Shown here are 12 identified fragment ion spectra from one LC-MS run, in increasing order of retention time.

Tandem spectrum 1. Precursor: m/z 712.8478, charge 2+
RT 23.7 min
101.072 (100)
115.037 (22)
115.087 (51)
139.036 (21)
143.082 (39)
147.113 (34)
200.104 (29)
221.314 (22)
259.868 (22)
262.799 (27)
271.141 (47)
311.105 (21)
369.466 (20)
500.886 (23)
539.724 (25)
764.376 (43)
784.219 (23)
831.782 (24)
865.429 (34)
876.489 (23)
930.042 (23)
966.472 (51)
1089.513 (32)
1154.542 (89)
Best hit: AAQSTTTNSTTDVK
Estimated probability: 90%
Modifications: none; Elemental formula: C56H97N17O26; Mass error: +1.4 ppm; Cleavages seen: 6 of 13; Neutral mass: 1423.681 Da
Fragment matches: immonium Q = 101.072; a2 = 115.087; b2 = 143.082; y1 = 147.113; internal-AQ = 200.104; b3 = 271.141; y7 = 764.376; y8 = 865.429; y9 = 966.472

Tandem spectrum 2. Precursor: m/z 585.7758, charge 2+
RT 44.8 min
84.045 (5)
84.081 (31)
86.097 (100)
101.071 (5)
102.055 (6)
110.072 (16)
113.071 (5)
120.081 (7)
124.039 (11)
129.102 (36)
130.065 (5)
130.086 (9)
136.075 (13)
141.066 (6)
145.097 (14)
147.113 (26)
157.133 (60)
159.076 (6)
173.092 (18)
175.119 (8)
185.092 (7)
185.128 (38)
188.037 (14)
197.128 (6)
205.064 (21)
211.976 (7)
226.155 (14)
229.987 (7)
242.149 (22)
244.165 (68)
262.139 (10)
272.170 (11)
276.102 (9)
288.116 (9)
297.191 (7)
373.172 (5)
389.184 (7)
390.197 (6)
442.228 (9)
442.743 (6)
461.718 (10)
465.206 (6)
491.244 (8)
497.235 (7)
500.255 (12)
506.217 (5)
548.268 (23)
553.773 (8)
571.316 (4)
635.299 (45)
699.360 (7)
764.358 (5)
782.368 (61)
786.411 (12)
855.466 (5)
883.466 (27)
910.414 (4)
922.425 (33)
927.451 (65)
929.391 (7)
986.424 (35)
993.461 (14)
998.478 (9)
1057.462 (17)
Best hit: LAGM[+15.9949]FSGTQDK
Estimated probability: 99%
Modifications: oxidation on M4; Elemental formula: C49H79N13O18S; Mass error: -1.4 ppm; Cleavages seen: 10 of 10; Neutral mass: 1169.537 Da
Fragment matches: immonium Q-NH3 = 84.045; immonium K-NH3 = 84.081; immonium L/I = 86.097; immonium Q = 101.071; immonium F = 120.081; y1-H2O = 129.102; y1-NH3 = 130.086; internal-GT-H2O = 141.066; y1 = 147.113; a2 = 157.133; internal-GT = 159.076; b2 = 185.128; internal-GM[+15.9949] = 205.064; b3 = 242.149; y2 = 262.139; internal-AGM[+15.9949] = 276.102; y3-NH3 = 373.172; b4 = 389.184; y3 = 390.197; y8^2+ = 465.206; y4 = 491.244; y5 = 548.268; parent-CH4SO^2+ = 553.773; y6 = 635.299; y7-H2O = 764.358; y7 = 782.368; y9-CH4SO = 922.425; y9 = 986.424; y10-CH4SO = 993.461; y10 = 1057.462

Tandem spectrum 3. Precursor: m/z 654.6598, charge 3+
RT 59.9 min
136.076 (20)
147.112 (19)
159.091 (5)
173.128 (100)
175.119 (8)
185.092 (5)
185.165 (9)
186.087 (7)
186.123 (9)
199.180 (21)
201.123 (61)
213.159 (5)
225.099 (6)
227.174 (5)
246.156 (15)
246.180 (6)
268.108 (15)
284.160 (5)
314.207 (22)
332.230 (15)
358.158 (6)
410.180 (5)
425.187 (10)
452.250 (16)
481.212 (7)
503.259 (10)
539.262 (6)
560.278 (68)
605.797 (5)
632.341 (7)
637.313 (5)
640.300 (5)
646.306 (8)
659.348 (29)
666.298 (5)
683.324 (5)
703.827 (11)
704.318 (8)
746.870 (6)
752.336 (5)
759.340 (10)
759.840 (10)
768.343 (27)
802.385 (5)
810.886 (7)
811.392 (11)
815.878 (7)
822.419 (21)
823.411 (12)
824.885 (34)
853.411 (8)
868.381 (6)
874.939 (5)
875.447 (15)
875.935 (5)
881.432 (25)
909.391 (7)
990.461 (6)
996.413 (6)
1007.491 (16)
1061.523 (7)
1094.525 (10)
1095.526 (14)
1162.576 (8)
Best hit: SLLLEDETGEKDANDGKK
Estimated probability: 99%
Modifications: none; Elemental formula: C81H136N22O34; Mass error: -0.7 ppm; Cleavages seen: 11 of 17; Neutral mass: 1960.958 Da
Fragment matches: y1 = 147.112; a2 = 173.128; internal-AN = 186.087; internal-GK = 186.123; internal-LL-CO = 199.180; b2 = 201.123; internal-LL = 227.174; b3 = 314.207; y3 = 332.230; y6 = 632.341; y12-H2O^2+ = 637.313; y12^2+ = 646.306; y13^2+ = 703.827; y14-H2O^2+ = 759.340; y14-NH3^2+ = 759.840; y14^2+ = 768.343; b15^2+ = 815.878; y15^2+ = 824.885; y8 = 875.447; y16^2+ = 881.432; y10 = 1061.523; y11 = 1162.576

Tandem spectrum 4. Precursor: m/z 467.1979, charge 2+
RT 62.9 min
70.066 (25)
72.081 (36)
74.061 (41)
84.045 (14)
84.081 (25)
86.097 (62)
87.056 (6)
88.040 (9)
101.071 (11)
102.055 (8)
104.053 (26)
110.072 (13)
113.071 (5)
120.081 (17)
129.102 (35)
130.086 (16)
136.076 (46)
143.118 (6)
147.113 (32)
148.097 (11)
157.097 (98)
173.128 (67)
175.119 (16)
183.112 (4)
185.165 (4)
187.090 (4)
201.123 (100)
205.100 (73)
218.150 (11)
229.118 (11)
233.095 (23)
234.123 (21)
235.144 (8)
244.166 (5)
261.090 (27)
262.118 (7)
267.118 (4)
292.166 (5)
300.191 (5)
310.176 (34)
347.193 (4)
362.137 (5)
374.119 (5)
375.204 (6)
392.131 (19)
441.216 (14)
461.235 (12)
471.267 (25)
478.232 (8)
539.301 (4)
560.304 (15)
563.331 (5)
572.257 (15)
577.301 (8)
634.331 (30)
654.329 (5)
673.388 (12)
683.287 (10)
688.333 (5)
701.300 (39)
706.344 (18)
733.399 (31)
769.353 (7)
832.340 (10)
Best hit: TMEMMYK
Estimated probability: 99%
Modifications: none; Elemental formula: C39H64N8O12S3; Mass error: +0.7 ppm; Cleavages seen: 6 of 6; Neutral mass: 932.381 Da
Fragment matches: a1 = 74.061; immonium E-H2O = 84.045; immonium K-NH3 = 84.081; immonium E = 102.055; immonium M = 104.053; y1-H2O = 129.102; y1-NH3 = 130.086; immonium Y = 136.076; y1 = 147.113; a2 = 205.100; b2 = 233.095; y2-H2O = 292.166; y2 = 310.176; b3 = 362.137; internal-MEM-H2O = 374.119; internal-MEM = 392.131; y3 = 441.216; y4 = 572.257; y5-H2O = 683.287; y5 = 701.300; y6 = 832.340
Apparently also in the isolation window: DIEVMEAK/2 at m/z 467.73, with y2 = 218.150; b2 = 229.118; y3 = 347.193; y4 = 478.232; y5 = 577.301; y6 = 706.344

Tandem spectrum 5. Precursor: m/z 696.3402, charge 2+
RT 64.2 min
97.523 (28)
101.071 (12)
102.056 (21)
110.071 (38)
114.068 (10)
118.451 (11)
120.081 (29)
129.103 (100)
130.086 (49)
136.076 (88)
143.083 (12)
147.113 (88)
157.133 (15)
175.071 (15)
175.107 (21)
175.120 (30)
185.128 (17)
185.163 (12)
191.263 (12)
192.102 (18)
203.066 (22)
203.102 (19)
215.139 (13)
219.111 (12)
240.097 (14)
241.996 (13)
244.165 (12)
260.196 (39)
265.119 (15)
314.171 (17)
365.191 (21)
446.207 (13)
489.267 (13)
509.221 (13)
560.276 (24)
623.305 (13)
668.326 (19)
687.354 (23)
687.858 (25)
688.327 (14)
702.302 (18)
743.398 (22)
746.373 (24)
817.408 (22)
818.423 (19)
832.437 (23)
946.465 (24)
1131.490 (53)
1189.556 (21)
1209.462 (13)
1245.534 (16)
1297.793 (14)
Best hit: TTGNGEETLDNLK
Estimated probability: 90%
Modifications: none; Elemental formula: C56H94N16O25; Mass error: +5.9 ppm; Cleavages seen: 5 of 12; Neutral mass: 1390.666 Da
Fragment matches: immonium E = 102.056; y1-H2O = 129.103; y1-NH3 = 130.086; y1 = 147.113; a2 = 175.107; b2 = 203.102; y2 = 260.196; y4 = 489.267; y7 = 832.437; y11 = 1189.556

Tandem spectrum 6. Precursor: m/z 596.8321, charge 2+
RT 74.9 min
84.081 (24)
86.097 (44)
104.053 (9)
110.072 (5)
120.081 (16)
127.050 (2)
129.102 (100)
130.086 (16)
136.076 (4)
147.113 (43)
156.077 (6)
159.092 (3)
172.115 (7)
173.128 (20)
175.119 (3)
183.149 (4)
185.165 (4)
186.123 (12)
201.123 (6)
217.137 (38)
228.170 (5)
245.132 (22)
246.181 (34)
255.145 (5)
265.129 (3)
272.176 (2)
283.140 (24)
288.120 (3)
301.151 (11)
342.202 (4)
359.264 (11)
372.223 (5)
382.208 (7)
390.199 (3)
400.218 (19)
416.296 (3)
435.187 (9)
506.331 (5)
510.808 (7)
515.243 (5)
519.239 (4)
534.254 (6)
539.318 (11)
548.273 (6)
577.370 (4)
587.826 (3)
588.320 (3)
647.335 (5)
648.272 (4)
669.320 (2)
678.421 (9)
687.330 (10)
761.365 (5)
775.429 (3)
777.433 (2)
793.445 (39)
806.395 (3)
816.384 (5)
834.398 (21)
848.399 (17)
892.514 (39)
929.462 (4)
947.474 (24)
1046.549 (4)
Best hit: FLNSTGVDIVK
Estimated probability: 85%
Modifications: none; Elemental formula: C54H89N13O17; Mass error: -0.2 ppm; Cleavages seen: 3 of 10; Neutral mass: 1191.650 Da
Fragment matches: immonium K-NH3 = 84.081; immonium L/I = 86.097; immonium F = 120.081; y1-H2O = 129.102; y1-NH3 = 130.086; y1 = 147.113; y2-H2O = 228.170; y2 = 246.181; y3 = 359.264; parent-H2O^2+ = 587.826; parent-NH3^2+ = 588.320; b8-H2O = 816.384; b8 = 834.398; b9 = 947.474; b10 = 1046.549

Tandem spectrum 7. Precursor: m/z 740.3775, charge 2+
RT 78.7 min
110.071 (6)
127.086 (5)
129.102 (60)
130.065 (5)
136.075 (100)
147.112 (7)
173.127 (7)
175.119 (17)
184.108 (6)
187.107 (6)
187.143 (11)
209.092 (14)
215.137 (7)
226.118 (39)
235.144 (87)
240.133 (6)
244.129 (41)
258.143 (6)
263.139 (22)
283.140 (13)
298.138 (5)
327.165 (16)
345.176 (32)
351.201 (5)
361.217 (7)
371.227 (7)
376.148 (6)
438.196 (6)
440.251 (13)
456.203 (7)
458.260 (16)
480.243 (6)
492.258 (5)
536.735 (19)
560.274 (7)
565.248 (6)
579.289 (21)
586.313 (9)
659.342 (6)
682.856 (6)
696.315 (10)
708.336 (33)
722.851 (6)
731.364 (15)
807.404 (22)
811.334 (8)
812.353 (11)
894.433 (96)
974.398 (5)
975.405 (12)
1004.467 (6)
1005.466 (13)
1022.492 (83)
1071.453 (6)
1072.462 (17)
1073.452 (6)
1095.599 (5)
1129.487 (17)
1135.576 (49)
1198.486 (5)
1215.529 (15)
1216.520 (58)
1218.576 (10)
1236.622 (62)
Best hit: DKTLQSVESMSVR
Estimated probability: 99%
Modifications: none; Elemental formula: C60H106N18O23S; Mass error: +0.4 ppm; Cleavages seen: 11 of 12; Neutral mass: 1478.740 Da
Fragment matches: y1 = 175.119; internal-SV = 187.107; internal-TL-CO = 187.143; internal-TL = 215.137; b2-H2O = 226.118; b2 = 244.129; b3-H2O = 327.165; b3 = 345.176; y3 = 361.217; b4-H2O = 440.251; b4 = 458.260; y4 = 492.258; b10^2+ = 560.274; y5 = 579.289; b5 = 586.313; y12^2+ = 682.856; y6 = 708.336; parent-H2O^2+ = 731.364; y7 = 807.404; y8 = 894.433; y9-NH3 = 1005.466; y9 = 1022.492; y10 = 1135.576; y11 = 1236.622

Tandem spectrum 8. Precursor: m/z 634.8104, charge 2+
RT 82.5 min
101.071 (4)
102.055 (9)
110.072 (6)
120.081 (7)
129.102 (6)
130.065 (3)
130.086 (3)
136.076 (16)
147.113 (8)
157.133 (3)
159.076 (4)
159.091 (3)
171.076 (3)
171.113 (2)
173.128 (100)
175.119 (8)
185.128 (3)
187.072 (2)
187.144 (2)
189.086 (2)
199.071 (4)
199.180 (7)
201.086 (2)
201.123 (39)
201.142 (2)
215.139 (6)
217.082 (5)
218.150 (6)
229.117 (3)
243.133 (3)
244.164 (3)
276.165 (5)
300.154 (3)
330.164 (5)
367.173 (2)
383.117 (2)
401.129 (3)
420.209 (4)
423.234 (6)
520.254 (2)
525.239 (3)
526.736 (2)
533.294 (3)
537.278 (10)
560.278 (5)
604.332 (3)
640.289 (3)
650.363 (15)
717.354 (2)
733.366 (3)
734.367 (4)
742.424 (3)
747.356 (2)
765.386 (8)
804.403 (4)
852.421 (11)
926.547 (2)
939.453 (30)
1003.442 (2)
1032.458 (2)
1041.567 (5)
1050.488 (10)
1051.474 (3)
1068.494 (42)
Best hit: SIESSDLNFTR
Estimated probability: 99%
Modifications: none; Elemental formula: C53H85N15O21; Mass error: +1.4 ppm; Cleavages seen: 9 of 10; Neutral mass: 1267.606 Da
Fragment matches: immonium E = 102.055; immonium F = 120.081; a2 = 173.128; y1 = 175.119; internal-ES-CO = 189.086; internal-ES-H2O = 199.071; b2 = 201.123; internal-IE-CO = 215.139; internal-ES = 217.082; internal-DL = 229.117; internal-IE = 243.133; y2 = 276.165; b3 = 330.164; y3 = 423.234; y4-NH3 = 520.254; y4 = 537.278; y5 = 650.363; y6 = 765.386; y7 = 852.421; y8 = 939.453; y9-H2O = 1050.488; y9-NH3 = 1051.474; y9 = 1068.494

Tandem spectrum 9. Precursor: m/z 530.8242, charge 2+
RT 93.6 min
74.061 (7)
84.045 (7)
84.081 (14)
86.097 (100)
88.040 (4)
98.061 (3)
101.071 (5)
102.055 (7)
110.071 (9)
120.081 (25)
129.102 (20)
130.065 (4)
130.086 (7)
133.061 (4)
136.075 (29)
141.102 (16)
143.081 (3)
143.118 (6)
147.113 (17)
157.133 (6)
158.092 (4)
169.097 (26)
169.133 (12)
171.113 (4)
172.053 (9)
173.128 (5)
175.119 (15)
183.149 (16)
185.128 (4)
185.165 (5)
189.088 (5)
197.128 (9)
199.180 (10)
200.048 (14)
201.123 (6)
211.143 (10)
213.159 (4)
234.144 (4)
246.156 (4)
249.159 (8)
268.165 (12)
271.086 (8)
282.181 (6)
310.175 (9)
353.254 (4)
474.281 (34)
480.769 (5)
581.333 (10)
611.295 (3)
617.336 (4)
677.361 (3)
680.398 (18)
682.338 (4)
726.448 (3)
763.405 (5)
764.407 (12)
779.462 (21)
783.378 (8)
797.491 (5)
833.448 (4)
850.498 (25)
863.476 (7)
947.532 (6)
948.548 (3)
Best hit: LPAVVGTLYK
Estimated probability: 99%
Modifications: none; Elemental formula: C51H85N11O13; Mass error: +1.0 ppm; Cleavages seen: 7 of 9; Neutral mass: 1059.634 Da
Fragment matches: immonium T = 74.061; immonium K-NH3 = 84.081; immonium L/I = 86.097; y1-H2O = 129.102; y1-NH3 = 130.086; immonium Y = 136.075; internal-PA-CO = 141.102; internal-AV-CO = 143.118; y1 = 147.113; internal-PA = 169.097; internal-AV = 171.113; a2 = 183.149; b2 = 211.143; internal-PAV = 268.165; b3 = 282.181; y2 = 310.175; y9^2+ = 474.281; y5 = 581.333; y6 = 680.398; y7 = 779.462; y8 = 850.498

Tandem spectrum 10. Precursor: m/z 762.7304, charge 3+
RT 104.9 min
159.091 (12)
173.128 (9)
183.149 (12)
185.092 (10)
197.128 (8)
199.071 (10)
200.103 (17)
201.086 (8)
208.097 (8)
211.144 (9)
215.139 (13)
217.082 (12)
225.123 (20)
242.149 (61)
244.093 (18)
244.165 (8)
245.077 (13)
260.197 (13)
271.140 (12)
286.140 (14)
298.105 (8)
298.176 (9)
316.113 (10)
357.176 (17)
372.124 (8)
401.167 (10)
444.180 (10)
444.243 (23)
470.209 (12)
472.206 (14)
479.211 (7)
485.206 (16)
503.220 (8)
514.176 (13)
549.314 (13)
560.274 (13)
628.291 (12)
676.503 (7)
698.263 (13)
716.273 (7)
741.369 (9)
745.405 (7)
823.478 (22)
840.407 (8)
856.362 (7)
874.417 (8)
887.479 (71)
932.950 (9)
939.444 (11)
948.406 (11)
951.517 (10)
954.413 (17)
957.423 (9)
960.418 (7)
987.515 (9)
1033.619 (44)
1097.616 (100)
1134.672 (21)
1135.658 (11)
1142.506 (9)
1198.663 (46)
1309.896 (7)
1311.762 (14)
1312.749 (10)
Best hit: IQDEASETTITPLPHM[+15.9949]FVIK
Estimated probability: 90%
Modifications: oxidation on M16; Elemental formula: C102H164N24O33S; Mass error: +3.5 ppm; Cleavages seen: 6 of 19; Neutral mass: 2285.169 Da
Fragment matches: b2-NH3 = 225.123; b2 = 242.149; y2 = 260.197; internal-DEA-H2O = 298.105; internal-DEA = 316.113; b3 = 357.176; y7^2+ = 444.243; y9^2+ = 549.314; internal-PHM[+15.9949]FV = 628.291; internal-PHM[+15.9949]FVI = 741.369; y7-CH4SO = 823.478; b8-H2O = 856.362; y7 = 887.479; b9-H2O = 957.423; y9-CH4SO = 1033.619; y9 = 1097.616; y10-CH4SO = 1134.672; y10 = 1198.663

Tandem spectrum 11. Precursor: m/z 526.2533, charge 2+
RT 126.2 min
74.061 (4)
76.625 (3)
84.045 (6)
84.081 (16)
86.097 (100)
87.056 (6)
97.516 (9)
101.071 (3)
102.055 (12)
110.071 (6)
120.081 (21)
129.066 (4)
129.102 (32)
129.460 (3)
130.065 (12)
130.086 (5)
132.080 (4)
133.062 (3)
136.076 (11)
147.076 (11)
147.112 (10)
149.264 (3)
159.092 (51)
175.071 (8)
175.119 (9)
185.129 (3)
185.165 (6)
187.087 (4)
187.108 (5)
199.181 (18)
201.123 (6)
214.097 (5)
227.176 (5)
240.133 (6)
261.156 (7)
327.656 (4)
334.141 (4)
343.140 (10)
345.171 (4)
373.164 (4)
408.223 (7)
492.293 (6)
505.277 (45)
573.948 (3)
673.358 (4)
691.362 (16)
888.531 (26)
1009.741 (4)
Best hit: SSWWPFGGK
Estimated probability: 99%
Modifications: none; Elemental formula: C52H66N12O12; Mass error: -0.3 ppm; Cleavages seen: 6 of 8; Neutral mass: 1050.492 Da
Fragment matches: immonium K-NH3 = 84.081; immonium F = 120.081; y1-H2O = 129.102; y1-NH3 = 130.086; a2 = 147.076; y1 = 147.112; immonium W = 159.092; b2 = 175.071; y2-NH3 = 187.108; y3 = 261.156; b3-H2O = 343.140; y4 = 408.223; y5 = 505.277; y6 = 691.362

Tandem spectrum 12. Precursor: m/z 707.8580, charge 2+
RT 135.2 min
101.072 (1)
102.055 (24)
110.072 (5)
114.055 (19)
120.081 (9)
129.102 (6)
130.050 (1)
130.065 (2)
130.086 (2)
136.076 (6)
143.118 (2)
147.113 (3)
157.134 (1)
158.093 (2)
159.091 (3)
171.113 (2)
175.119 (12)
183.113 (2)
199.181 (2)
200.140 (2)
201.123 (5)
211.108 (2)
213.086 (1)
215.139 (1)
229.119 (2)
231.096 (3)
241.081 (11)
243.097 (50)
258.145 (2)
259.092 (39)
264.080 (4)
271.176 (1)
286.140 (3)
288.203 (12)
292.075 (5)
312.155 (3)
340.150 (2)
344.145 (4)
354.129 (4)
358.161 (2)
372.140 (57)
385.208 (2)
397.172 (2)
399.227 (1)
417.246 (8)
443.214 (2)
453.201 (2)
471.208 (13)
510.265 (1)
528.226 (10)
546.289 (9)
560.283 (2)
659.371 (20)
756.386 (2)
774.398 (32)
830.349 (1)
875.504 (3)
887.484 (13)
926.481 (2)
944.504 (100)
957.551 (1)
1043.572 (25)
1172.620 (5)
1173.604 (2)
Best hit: [+42.0106]-AEEVGLDLEELR
Estimated probability: 99%
Modifications: acetylation on the N-terminus; Elemental formula: C60H99N15O24; Mass error: +1.9 ppm; Cleavages seen: 11 of 11; Neutral mass: 1413.701 Da
Fragment matches: immonium E = 102.055; b1 = 114.055; internal-GL-CO = 143.118; y1-NH3 = 158.093; internal-GL = 171.113; y1 = 175.119; internal-EV-CO = 201.123; internal-EV-H2O = 211.108; internal-EV = 229.119; internal-EE-CO = 231.096; internal-EE-H2O = 241.081; b2 = 243.097; internal-EE = 259.092; y2-NH3 = 271.176; internal-EVG = 286.140; y2 = 288.203; internal-EEV-H2O = 340.150; a3 = 344.145; b3-H2O = 354.129; internal-EEV = 358.161; b3 = 372.140; internal-VGLD = 385.208; y3 = 417.246; a4 = 443.214; b4-H2O = 453.201; b4 = 471.208; b5 = 528.226; y4 = 546.289; y5 = 659.371; y6-H2O = 756.386; y6 = 774.398; y7 = 887.484; y8 = 944.504; y9 = 1043.572; y10 = 1172.620

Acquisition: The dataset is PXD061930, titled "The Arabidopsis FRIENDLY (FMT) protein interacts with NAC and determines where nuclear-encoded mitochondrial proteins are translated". Material from Arabidopsis thaliana was analysed. Recorded for this sample: material: seedlings; time: 8 days growth, 6 h biotin labelling; medium: liquid medium; extract: streptavidin-purified biotinylated proteins, on-bead trypsin digest. The protease here was trypsin. MS/MS acquired on Q Exactive Plus.